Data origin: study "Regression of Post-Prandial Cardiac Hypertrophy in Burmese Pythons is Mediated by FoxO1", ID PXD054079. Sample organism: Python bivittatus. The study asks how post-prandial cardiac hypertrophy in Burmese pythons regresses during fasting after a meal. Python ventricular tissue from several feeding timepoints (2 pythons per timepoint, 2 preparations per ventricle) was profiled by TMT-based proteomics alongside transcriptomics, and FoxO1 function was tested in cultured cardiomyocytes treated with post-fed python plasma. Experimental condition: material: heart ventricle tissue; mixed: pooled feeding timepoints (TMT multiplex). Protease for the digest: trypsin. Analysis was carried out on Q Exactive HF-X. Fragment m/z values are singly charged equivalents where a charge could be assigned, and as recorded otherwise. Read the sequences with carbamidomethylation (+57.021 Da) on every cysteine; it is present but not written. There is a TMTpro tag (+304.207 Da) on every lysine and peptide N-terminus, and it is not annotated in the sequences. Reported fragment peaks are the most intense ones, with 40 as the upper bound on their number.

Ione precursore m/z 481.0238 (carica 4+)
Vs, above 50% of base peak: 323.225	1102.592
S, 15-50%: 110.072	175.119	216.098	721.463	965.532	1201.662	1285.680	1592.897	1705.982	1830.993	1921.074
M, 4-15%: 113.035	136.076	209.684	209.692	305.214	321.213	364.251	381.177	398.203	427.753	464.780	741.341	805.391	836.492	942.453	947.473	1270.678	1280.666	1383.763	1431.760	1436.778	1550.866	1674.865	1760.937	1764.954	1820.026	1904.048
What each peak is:
110.07 H immonium
175.12 y1
305.21 whole tag
721.46 y3
836.49 y4
965.53 y5
1102.59 y6
1201.66 y7
1270.68 y8-H2O
1383.76 y9-H2O
1921.07 precursor
Best candidate: TNLSVHEDKNR
Conf.: 99%
Competing matches: n/a
Mods: only the fixed ones | Elemental formula: C69[13C]14H139N21[15N]4O26 | Precursor error: -0.7 ppm | Cleavages seen: 6 of 10 | Protein: Kinesin-like protein (KIF5B, A0A9F2R9D9) | Precursor neutral mass: 1920.066 Da | Residues whose order the peaks leave open: T1-S4, K9-N10